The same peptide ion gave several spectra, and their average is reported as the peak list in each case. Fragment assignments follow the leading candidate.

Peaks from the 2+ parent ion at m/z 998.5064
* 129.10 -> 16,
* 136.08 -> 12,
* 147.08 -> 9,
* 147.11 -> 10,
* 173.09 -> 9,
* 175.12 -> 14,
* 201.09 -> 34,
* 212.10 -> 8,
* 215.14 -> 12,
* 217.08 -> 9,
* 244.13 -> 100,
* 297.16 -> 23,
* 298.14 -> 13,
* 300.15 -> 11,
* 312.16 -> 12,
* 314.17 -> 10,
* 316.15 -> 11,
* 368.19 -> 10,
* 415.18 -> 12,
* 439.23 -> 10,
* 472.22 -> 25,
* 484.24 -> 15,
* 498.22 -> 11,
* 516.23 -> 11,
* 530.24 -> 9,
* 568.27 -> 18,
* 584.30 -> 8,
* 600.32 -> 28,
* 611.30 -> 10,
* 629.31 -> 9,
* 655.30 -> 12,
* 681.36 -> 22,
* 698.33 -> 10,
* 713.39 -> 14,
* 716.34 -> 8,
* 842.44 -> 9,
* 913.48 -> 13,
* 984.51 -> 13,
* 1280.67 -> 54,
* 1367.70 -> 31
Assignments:
| m/z | ion |
|---|---|
| 147.08 | y1 |
| 244.13 | y2 |
| 472.22 | y4 |
| 600.32 | y5 |
| 713.39 | y6 |
| 842.44 | y7 |
| 913.48 | y8 |
| 984.51 | y9 |
| 1280.67 | y12 |
| 1367.70 | y13 |
| 201.09 | b2 |
| 300.15 | b3 |
| 415.18 | b4 |
| 516.23 | b5 |
| 629.31 | b6 |
| 716.34 | b7 |
| 498.22 | b5-H2O |
| 611.30 | b6-H2O |
| 698.33 | b7-H2O |
| 173.09 | a2 |
| 215.14 | internal TL |
| 217.08 | internal DT |
| 297.16 | internal PAQ |
| 298.14 | internal VDT-H2O |
| 314.17 | internal AEL |
| 316.15 | internal VDT |
| 368.19 | internal PAQA |
| 439.23 | internal PAQAA |
| 568.27 | internal PAQAAE |
Peptide matches: {"AEVDTLSPAQAAELKPMPQ": "99%"}
Calculated mass: 1994.9983 Da
Share of listed intensity explained: 80%
Bonds covered: 14 of 18

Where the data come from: Species sampled: Escherichia coli. The peptide ions were fragmented by HCD.